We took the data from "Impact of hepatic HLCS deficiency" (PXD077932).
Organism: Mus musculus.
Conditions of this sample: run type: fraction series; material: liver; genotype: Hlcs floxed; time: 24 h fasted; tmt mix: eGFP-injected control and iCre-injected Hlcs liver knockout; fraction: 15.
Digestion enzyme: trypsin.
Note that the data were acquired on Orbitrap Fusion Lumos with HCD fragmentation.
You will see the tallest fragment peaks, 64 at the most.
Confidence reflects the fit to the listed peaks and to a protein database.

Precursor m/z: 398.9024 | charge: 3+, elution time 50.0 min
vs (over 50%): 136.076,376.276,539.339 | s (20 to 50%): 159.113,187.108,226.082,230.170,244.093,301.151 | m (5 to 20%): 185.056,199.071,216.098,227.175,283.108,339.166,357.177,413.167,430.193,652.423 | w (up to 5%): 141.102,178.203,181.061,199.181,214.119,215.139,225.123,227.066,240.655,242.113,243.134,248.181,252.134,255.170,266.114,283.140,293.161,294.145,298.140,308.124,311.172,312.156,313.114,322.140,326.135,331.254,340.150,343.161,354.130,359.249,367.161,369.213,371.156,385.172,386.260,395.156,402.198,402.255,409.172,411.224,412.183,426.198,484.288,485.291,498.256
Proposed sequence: SVNELIYK[TMT6plex], confident, 99%
Elemental formula: C52[13C]4H92N11[15N]O16; Explained intensity: 84%; Bond coverage: 6 of 7; Protein match: Large ribosomal subunit protein uL30 (Rpl7, P14148); Observed mass: 1193.685 Da; Order taken from the database: S1-V2
Fragment assignments: 376.28 is y1+, 539.34 is y2+, 652.42 is y3+, 187.11 is b2+, 301.15 is b3+, 430.19 is b4+, 359.25 is y1-NH3+, 283.14 is b3-H2O+, 412.18 is b4-H2O+, 413.17 is b4-NH3+, 159.11 is a2+, 402.20 is a4+, 199.18 is internal LI-CO, 214.12 is internal VN, 215.14 is internal EL-CO, 216.10 is internal NE-CO, 225.12 is internal EL-H2O, 226.08 is internal NE-H2O, 227.18 is internal LI, 243.13 is internal EL, 244.09 is internal NE, 339.17 is internal NEL-H2O, 343.16 is internal VNE, 357.18 is internal NEL, 136.08 is immonium Y, 230.17 is intact tag